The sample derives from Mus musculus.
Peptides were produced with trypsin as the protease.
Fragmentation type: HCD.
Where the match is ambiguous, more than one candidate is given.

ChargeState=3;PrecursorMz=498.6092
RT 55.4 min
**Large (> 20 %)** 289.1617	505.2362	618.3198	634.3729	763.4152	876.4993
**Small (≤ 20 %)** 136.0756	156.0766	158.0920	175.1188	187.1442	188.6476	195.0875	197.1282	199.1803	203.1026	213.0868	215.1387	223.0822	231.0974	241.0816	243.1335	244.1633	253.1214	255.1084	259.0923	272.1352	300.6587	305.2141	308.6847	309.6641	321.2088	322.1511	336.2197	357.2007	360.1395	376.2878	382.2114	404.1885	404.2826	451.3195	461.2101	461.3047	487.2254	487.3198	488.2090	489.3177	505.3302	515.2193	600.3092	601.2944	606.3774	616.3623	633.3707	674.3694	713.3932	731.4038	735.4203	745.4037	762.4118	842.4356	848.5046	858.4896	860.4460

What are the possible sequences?
(+304.21)-VTEELLTDNR
Confidence: 99%
Other contenders: none

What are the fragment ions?
y1 +R (175.12), y2 +N (289.16), y3 +D (404.19), y4 +T (505.24), y4^2 (253.12), y5 +L (618.32), y5^2 (309.66), y6 +L (731.40), y7 +E (860.45), b1 +(+304.21)-V (404.28), b2 +T (505.33), b3 +E (634.37), b4 +E (763.42), b5 +L (876.50), y1-NH3 (158.09), y2-NH3 (272.14), y4-H2O (487.23), y4-NH3 (488.21), y5-H2O (600.31), y5-NH3 (601.29), y5-H2O^2 (300.66), y6-H2O (713.39), y6-H2O^2 (357.20), y7-H2O (842.44), b2-H2O (487.32), b3-H2O (616.36), b4-H2O (745.40), b5-H2O (858.49), a1 (376.29), a3 (606.38), a4 (735.42), a5 (848.50), int. LT-CO (187.14), int. LT-H2O (197.13), int. TE-CO (203.10), int. TE-H2O (213.09), int. LT (215.14), int. TE (231.10), int. EE-H2O (241.08), int. EL (243.13), int. EE (259.09), int. TEE (360.14), tag ion (305.21)

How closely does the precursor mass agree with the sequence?
Calculated m/z 498.6092 implies an error of 0.0 ppm.

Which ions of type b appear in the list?
b1, b2, b3, b4 and b5.

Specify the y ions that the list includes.
y1, y2, y3, y4, y5, y6 and y7.

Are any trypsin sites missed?
Count: 0.